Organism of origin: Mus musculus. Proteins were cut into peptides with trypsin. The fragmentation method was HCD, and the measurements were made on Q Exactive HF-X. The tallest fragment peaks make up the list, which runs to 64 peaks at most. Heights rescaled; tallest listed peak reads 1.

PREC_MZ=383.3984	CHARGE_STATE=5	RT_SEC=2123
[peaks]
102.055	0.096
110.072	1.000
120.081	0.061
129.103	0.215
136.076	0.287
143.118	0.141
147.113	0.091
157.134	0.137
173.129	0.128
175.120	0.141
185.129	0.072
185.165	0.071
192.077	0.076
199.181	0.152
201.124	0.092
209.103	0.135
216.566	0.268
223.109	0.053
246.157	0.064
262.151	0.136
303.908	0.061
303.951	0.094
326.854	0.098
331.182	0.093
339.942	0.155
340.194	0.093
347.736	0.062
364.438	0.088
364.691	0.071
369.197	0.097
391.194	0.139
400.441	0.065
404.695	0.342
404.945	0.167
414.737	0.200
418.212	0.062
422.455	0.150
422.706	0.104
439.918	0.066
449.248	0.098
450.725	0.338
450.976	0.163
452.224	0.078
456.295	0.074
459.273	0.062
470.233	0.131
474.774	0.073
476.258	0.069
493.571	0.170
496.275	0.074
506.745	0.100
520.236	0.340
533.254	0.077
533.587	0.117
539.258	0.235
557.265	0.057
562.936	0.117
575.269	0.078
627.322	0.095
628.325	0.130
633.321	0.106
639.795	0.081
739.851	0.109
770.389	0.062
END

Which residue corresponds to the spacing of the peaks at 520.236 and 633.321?
Gap: 113.085 | Match: leucine or isoleucine (L/I) | Residue mass: 113.084

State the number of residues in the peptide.
16 residues long.

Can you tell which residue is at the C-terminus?
R, that is, arginine.

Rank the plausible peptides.
ILAHSIEHNQHIEESR (0.99)

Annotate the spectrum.
  102.06 imm E
  110.07 imm H
  175.12 y(1)
  199.18 a(2)
  262.15 y(2)
  391.19 y(3)
  493.57 y(12)^3
  506.75 y(8)^2
  520.24 y(4)
  539.26 y(13)^3
  562.94 y(14)^3
  575.27 y(9)^2
  633.32 y(5)
  639.80 y(10)^2
  739.85 y(12)^2

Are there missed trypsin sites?
The peptide contains none.

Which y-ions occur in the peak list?
y1, y2, y3, y4, y5, y8, y9, y10, y12, y13 and y14.

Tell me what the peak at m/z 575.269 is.
The peak at m/z 575.269 comes from y(9)^2, that is, the last 9 residues (HNQHIEESR), charge 2+.

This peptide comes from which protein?
Protein Smaug homolog 1 (Samd4a, Q8CBY1), residues 108 to 123 (other genes whose proteins hold it: 1).